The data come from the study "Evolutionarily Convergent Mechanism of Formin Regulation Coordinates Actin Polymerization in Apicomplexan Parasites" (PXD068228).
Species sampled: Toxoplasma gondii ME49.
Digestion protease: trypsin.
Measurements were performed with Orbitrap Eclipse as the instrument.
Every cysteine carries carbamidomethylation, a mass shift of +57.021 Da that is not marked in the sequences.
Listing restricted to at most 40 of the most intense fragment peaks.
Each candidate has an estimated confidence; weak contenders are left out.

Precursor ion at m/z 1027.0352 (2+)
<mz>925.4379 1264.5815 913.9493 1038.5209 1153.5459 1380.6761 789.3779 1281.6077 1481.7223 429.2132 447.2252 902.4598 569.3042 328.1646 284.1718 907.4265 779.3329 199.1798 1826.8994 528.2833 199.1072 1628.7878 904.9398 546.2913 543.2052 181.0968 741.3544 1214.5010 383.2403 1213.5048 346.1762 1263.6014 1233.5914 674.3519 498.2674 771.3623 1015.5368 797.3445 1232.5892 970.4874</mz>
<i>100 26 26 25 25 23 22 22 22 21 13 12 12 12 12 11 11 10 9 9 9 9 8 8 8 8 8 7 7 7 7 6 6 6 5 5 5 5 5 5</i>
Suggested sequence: ILPTFTVQDIPSGDADVHK (99%)
Formula: C92H145N23O30 | Explained intensity: 80% | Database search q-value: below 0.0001 | Taxon: Toxoplasma gondii | Neutral mass: 2052.056 Da | Residues the ladder does not order: P3-T4, P11-S12, G13-D14, H18-K19
Fragment assignments: 925.4379 y9 | 1264.5815 y12-NH3 | 913.9493 y17²⁺ | 1038.5209 y10 | 1153.5459 y11 | 1380.6761 y13 | 1281.6077 y12 | 1481.7223 y14 | 447.2252 int. PTFT | 569.3042 y5 | 328.1646 int. PTF-H2O | 284.1718 y2 | 907.4265 y9-H2O | 199.1798 a2 | 1826.8994 y17 | 199.1072 int. PT | 1628.7878 y15 | 904.9398 y17-H2O²⁺ | 546.2913 int. PTFTV | 543.2052 int. PSGDAD | 181.0968 int. PT-H2O | 741.3544 y7 | 383.2403 y3 | 346.1762 int. PTF | 1263.6014 y12-H2O | 674.3519 int. PTFTVQ | 498.2674 y4 | 1015.5368 b9 | 970.4874 y18²⁺